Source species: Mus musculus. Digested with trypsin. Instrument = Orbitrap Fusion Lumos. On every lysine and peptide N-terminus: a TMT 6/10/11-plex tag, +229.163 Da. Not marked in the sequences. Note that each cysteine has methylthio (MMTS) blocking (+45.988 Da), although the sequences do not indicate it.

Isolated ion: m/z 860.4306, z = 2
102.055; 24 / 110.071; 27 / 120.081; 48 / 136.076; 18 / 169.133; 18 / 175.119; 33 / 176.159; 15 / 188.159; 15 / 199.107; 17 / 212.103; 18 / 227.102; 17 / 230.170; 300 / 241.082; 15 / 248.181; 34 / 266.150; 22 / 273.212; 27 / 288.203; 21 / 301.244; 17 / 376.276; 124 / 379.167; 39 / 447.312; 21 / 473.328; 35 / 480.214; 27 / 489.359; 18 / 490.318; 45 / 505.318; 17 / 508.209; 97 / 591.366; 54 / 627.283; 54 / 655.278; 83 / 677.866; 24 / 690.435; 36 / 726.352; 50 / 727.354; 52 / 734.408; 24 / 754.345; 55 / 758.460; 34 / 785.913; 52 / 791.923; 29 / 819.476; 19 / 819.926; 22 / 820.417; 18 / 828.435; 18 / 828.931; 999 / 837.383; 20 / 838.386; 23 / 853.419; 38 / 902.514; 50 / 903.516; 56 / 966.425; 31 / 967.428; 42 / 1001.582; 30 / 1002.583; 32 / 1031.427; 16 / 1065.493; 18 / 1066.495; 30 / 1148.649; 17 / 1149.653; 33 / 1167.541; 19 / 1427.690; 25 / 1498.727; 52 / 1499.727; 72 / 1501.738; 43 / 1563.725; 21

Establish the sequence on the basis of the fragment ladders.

The precursor appears at m/z 860.4306 with charge 2+; its neutral mass is 1718.847 Da.

y ladder as read from the C-terminus, with water plus a proton (19.018) as the base:
y1 376.276: +357.258 = K(+229.16)
y2 490.318: +114.042 = N
y3 591.366: +101.048 = T
y4 690.435: +99.069 = V
y5 819.476: +129.041 = E
Last y -> MH+ (whole peptide): 900.38 = a gap that this step does not resolve

We read the b series from the N-terminus, starting from a proton (1.007):
b1 379.167: +378.160 = C(+45.99) with the terminal +229.16
b2 508.209: +129.042 = E
b3 655.278: +147.069 = F
b4 754.345: +99.067 = V

b 754.345 plus y 819.476 differs from the neutral mass plus two protons by 147.04 = M(+15.99)

The peptide in the match is CEFVM[+15.9949]EVTNK, at 1718.845 Da by calculation.

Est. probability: 0.99
Peak annotations: 376.276: y1+; 490.318: y2+; 591.366: y3+; 690.435: y4+; 819.476: y5+; 379.167: b1+; 508.209: b2+; 655.278: b3+; 754.345: b4+; 902.514: y6-CH4SO+; 1001.582: y7-CH4SO+; 1148.649: y8-CH4SO+; 837.383: b5-CH4SO+; 966.425: b6-CH4SO+; 1065.493: b7-CH4SO+; 480.214: a2+; 627.283: a3+; 726.352: a4+; 828.435: p-CH4SO++; 102.055: imm E; 120.081: imm F; 230.170: tag ion; 903.516: y6-CH4SO+ isotope; 1002.583: y7-CH4SO+ isotope